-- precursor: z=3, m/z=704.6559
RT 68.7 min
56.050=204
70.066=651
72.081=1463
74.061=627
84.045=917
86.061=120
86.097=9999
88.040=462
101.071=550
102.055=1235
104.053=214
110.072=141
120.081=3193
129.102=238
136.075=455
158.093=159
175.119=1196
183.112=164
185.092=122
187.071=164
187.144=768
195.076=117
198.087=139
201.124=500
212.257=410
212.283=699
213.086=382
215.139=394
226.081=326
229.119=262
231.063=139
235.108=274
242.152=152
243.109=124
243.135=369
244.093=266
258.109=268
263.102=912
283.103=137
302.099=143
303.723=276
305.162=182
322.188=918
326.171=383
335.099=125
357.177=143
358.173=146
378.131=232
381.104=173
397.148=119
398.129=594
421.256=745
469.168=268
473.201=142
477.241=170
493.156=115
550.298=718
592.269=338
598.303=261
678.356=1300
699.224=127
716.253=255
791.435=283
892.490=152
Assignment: QNGDADDFDLETIQEVFR
Confidence: firm
Monoisotopic mass: 2110.9443 Da
Intensity explained: 83%
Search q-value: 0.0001
Neutral mass: 2110.946 Da
Stretches of unproven order: Q1-N2, G3-D7, F8-E11
Peak annotations:
56.050=204 [?]
70.066=651 [?]
72.081=1463 [imm V]
74.061=627 [imm T]
84.045=917 [imm E-H2O]
86.061=120 [?]
86.097=9999 [imm L/I]
88.040=462 [imm D]
101.071=550 [a1]
102.055=1235 [imm E]
104.053=214 [?]
110.072=141 [?]
120.081=3193 [imm F]
129.102=238 [?]
136.075=455 [?]
158.093=159 [y1-NH3]
175.119=1196 [y1]
183.112=164 [?]
185.092=122 [?]
187.071=164 [DA internal]
187.144=768 [TI-CO internal]
195.076=117 [?]
198.087=139 [?]
201.124=500 [DL-CO internal]
212.257=410 [?]
212.283=699 [?]
213.086=382 [?]
215.139=394 [TI internal]
226.081=326 [b2-NH3]
229.119=262 [DL internal]
231.063=139 [DD internal]
235.108=274 [DF-CO internal]
242.152=152 [?]
243.109=124 [b2]
243.135=369 [LE internal]
244.093=266 [GDA internal]
258.109=268 [QE internal]
263.102=912 [DF internal]
283.103=137 [b3-NH3]
302.099=143 [DAD internal]
303.723=276 [?]
305.162=182 [y2-NH3]
322.188=918 [y2]
326.171=383 [?]
335.099=125 [?]
357.177=143 [QEV internal]
358.173=146 [?]
378.131=232 [DDF internal]
381.104=173 [?]
397.148=119 [b4-H2O]
398.129=594 [b4-NH3]
421.256=745 [y3]
469.168=268 [b5-NH3]
473.201=142 [?]
477.241=170 [?]
493.156=115 [DDFD internal]
550.298=718 [y4]
592.269=338 [?]
598.303=261 [?]
678.356=1300 [y5]
699.224=127 [b7-NH3]
716.253=255 [b7]
791.435=283 [y6]
892.490=152 [y7]

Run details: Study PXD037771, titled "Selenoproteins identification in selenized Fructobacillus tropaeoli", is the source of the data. The analysed material came from Fructobacillus tropaeoli. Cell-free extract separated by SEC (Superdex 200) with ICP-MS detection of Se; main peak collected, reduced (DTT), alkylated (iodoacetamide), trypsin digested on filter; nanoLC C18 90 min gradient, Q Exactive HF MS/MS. The sample: strain: CRL 2034; material: cell-free extract; medium: MRSf; time: 24 h growth; extract: size-exclusion chromatography selenium peak fraction, trypsin digest. Enzymatic digestion was performed using trypsin. Fragment spectra were generated by HCD and measured on Q Exactive HF.